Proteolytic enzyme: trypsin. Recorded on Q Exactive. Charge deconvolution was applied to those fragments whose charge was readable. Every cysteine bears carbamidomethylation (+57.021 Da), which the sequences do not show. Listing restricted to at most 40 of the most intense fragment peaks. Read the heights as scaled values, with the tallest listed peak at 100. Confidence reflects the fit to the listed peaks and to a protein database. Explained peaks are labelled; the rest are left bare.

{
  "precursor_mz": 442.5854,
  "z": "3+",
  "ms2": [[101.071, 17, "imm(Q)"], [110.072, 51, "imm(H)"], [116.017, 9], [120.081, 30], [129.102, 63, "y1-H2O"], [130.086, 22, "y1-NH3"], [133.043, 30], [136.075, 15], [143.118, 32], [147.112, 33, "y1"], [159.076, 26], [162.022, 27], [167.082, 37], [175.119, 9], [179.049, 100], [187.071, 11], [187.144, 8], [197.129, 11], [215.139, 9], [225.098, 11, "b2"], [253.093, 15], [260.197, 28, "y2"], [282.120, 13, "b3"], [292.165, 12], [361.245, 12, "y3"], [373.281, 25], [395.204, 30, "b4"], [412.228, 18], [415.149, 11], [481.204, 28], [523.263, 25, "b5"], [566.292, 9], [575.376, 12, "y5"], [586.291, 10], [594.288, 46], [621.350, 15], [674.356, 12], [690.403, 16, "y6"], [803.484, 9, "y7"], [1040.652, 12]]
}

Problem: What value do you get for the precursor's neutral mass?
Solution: First m/z − 1.00728, then × 3: 1324.734 Da.

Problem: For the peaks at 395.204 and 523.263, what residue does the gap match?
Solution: The separation is 128.059, consistent with glutamine (Q) at residue mass 128.059.

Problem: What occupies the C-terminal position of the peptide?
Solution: K = lysine.

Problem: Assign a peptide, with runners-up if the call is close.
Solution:
1. HSGLQLDTLTLK 99%

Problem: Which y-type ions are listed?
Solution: y1, y2, y3, y5, y6 and y7.

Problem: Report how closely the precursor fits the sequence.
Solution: Calc. m/z 442.5856, error -0.5 ppm.

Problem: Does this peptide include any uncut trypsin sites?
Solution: No missed cleavages.